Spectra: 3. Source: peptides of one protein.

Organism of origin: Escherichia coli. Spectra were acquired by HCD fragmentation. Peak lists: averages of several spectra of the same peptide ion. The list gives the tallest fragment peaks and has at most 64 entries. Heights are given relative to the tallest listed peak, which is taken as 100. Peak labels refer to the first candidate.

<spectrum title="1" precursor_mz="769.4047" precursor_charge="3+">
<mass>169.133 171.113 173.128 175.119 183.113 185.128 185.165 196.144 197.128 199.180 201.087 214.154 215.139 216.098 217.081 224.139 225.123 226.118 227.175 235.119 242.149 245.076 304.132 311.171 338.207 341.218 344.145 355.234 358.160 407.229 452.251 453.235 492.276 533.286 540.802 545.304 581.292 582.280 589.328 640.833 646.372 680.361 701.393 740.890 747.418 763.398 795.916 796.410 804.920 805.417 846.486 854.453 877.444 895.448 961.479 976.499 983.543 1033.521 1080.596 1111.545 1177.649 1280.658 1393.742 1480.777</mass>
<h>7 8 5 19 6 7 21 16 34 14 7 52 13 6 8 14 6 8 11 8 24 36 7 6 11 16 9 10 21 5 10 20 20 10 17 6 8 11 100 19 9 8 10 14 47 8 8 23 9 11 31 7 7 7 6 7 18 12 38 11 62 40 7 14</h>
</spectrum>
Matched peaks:
- 175.12: y1
- 533.29: y4
- 646.37: y5
- 747.42: y6
- 846.49: y7
- 983.54: y8
- 492.28: y8++
- 1080.60: y9
- 540.80: y9++
- 1177.65: y10
- 589.33: y10++
- 1280.66: y11
- 640.83: y11++
- 1393.74: y12
- 1480.78: y13
- 740.89: y13++
- 804.92: y14++
- 854.45: y15++
- 242.15: b2
- 355.23: b3
- 795.92: y14-H2O++
- 796.41: y14-NH3++
- 224.14: b2-H2O
- 225.12: b2-NH3
- 338.21: b3-NH3
- 452.25: b4-H2O
- 453.24: b4-NH3
- 581.29: b5-H2O
- 582.28: b5-NH3
- 680.36: b6-H2O
- 895.45: b8-H2O
- 1111.55: b10-H2O
- 214.15: a2
- 763.40: precursor-H2O+++
- 197.13: internal TI-H2O
- 199.18: internal LL-CO
- 215.14: internal TI
- 216.10: internal QS
- 217.08: internal DE-CO
- 227.18: internal LL
- 235.12: internal PH
- 245.08: internal DE
- 304.13: internal SIC
- 344.15: internal DEV
- 358.16: internal LDE
- 805.42: y14++ isotope
Proposed peptide: QLLDEVQSICPPHVTIMQVR
Estimated confidence: 99%

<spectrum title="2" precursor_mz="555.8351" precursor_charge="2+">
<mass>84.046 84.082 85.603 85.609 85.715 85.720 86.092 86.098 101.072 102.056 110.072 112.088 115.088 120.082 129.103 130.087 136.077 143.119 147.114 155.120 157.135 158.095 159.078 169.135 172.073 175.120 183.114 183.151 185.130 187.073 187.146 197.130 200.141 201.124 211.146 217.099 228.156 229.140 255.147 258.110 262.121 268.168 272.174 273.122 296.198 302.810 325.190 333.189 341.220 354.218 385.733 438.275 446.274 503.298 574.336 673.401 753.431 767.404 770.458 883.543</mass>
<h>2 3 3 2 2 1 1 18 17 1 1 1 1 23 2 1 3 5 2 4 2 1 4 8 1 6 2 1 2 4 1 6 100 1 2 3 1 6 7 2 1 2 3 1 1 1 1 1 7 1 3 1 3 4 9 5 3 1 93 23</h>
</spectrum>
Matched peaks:
- 175.12: y1
- 333.19: y3
- 446.27: y4
- 503.30: y5
- 574.34: y6
- 673.40: y7
- 770.46: y8
- 385.73: y8++
- 883.54: y9
- 341.22: b3
- 438.28: b4
- 158.10: y1-NH3
- 753.43: y8-NH3
- 101.07: a1
- 200.14: a2
- 159.08: internal GT
- 169.14: internal PV-CO
- 183.15: internal IP-CO
- 197.13: internal PV
- 211.15: internal IP
- 268.17: internal PVA
- 325.19: internal PVAG
- 86.10: Imm-L/I
- 112.09: Imm-R-NH3
Proposed peptide: [Carbamidomethyl]-AVIPVAGLGTR
Estimated confidence: 99%

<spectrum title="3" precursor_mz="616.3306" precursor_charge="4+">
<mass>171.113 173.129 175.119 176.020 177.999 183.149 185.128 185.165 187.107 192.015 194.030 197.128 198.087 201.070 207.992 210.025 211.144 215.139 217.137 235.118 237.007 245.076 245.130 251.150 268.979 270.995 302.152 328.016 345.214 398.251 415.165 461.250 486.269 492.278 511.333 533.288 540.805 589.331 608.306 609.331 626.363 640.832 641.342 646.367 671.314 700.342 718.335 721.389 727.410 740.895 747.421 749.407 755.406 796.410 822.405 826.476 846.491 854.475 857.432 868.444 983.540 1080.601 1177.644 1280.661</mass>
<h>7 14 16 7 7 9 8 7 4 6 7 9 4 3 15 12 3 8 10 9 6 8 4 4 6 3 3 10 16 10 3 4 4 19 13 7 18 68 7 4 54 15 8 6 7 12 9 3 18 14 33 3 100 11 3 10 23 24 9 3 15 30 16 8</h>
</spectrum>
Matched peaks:
- 175.12: y1
- 533.29: y4
- 646.37: y5
- 747.42: y6
- 846.49: y7
- 983.54: y8
- 492.28: y8++
- 1080.60: y9
- 540.81: y9++
- 1177.64: y10
- 589.33: y10++
- 1280.66: y11
- 640.83: y11++
- 740.90: y13++
- 398.25: b3
- 511.33: b4
- 626.36: b5
- 755.41: b6
- 854.48: b7
- 796.41: y14-NH3++
- 609.33: b5-NH3
- 727.41: a6
- 826.48: a7
- 197.13: internal TI-H2O
- 201.07: internal CP
- 215.14: internal TI
- 217.14: internal IM-CO
- 235.12: internal PH
- 245.08: internal DE
- 245.13: internal IM
- 641.34: y11++ isotope
Proposed peptide: RQLLDEVQSICPPHVTIMQVR
Estimated confidence: 99%

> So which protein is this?
UTP--glucose-1-phosphate uridylyltransferase (galU, P0AEP3).

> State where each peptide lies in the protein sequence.
AVIPVAGLGTR (11-21), RQLLDEVQSICPPHVTIMQVR (88-108), QLLDEVQSICPPHVTIMQVR (89-108).

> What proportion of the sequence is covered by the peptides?
Coverage by residue: 32 of 302 (11%).